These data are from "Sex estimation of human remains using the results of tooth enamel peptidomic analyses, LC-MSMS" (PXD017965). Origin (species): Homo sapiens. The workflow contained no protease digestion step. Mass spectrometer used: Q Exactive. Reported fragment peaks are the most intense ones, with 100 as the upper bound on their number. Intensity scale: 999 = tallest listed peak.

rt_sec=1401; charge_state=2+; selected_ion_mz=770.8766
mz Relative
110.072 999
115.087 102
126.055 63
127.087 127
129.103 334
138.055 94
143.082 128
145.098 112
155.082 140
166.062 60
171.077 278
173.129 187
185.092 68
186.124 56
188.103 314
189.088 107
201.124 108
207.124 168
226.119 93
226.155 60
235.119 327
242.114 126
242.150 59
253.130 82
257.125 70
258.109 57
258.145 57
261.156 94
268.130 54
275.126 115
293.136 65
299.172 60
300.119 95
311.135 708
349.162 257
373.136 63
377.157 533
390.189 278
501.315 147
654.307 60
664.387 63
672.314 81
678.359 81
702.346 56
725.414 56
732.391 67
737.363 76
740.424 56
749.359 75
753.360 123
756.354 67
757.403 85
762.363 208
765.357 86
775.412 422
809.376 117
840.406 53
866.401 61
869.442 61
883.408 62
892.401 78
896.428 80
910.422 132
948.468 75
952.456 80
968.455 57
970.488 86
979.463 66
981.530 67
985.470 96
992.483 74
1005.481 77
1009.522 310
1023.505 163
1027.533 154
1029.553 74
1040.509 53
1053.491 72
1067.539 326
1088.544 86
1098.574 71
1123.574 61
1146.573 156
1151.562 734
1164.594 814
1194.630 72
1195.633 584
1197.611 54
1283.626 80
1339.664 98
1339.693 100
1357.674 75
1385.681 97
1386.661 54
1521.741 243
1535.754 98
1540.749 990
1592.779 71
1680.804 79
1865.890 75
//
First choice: (-17.03)-QQHPPTHTLQPHH (prob. 99%)
PTMs: cyclisation to pyroglutamate on the N-terminus | Elemental formula: C68H97N23O19 | Theoretical neutral mass: 1539.7331 Da | Mass error: +3.6 ppm | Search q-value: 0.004 | Observed mass: 1539.739 Da
Annotated peaks:
110.072  imm. H
275.126  y2-H2O
293.136  y2
349.162  a3
377.157  b3
390.189  y3
654.307  b6-H2O
672.314  b6
678.359  int(PTHTLQ)
732.391  y6
762.363  precursor-NH3 2+
809.376  b7
869.442  y7
892.401  b8-H2O
910.422  b8
970.488  y8
1005.481  b9-H2O
1023.505  b9
1067.539  y9
1123.574  a10
1146.573  y10-H2O
1151.562  b10
1164.594  y10
1283.626  y11-H2O
1357.674  a12
1385.681  b12
1540.749  precursor